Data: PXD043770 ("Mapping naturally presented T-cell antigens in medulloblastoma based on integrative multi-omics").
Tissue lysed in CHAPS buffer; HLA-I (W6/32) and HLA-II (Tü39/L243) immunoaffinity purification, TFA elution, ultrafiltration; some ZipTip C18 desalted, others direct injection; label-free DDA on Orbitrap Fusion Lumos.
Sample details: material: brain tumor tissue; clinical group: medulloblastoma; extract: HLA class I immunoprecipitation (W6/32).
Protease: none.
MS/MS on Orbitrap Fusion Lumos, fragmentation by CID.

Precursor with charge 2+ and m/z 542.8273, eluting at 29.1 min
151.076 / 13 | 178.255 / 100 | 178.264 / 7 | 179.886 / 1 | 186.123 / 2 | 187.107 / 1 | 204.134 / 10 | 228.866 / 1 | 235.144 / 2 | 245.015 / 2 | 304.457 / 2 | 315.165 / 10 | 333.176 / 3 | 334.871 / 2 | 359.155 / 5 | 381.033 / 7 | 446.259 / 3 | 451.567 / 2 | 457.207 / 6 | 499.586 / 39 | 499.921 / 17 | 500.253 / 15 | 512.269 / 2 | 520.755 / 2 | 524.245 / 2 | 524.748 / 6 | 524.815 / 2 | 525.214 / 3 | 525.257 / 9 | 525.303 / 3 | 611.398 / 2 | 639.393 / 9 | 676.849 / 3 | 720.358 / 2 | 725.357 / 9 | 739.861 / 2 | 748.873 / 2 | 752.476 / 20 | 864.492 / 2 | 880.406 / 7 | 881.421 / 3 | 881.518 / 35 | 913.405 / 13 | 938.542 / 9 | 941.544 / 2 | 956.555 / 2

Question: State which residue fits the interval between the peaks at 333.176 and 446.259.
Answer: The gap comes to 113.083. The residue that fits is leucine or isoleucine (L/I), residue mass 113.084.

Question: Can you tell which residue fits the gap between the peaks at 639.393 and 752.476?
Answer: Subtraction gives 113.083, which matches the residue mass of leucine or isoleucine (L/I) (113.084).

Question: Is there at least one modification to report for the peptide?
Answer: No, nothing to report.

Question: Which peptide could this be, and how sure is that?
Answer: RIQQIIEGK - very strong

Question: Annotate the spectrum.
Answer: 186.123: y2-H2O, 187.107: y2-NH3, 204.134: y2, 315.165: y3-H2O, 333.176: y3, 446.259: y4, 611.398: a5, 639.393: b5, 752.476: b6, 864.492: b7-NH3, 881.518: b7, 938.542: b8